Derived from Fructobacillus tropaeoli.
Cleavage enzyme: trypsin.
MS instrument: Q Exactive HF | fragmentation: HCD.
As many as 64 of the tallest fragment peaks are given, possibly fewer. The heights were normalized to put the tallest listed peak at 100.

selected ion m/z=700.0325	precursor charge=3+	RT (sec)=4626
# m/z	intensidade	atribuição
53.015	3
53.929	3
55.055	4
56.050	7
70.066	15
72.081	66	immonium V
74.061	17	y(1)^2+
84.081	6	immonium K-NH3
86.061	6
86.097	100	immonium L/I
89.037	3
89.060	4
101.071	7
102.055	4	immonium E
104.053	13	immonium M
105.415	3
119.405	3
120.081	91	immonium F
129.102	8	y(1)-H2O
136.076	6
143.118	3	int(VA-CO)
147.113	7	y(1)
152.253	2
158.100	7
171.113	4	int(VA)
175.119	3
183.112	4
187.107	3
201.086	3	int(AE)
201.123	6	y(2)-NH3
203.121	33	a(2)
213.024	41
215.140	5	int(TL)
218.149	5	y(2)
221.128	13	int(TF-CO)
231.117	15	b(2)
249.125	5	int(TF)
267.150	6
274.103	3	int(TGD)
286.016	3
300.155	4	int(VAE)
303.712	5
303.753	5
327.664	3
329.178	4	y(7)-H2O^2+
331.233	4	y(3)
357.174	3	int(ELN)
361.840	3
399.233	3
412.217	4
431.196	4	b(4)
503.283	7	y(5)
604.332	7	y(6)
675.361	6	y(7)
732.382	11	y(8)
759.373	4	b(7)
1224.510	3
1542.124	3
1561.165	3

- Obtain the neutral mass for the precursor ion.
  First m/z − 1.00728, then × 3: 2097.076 Da.

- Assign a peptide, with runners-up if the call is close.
  MVAELNTLVTFFGATGDLAK, almost certain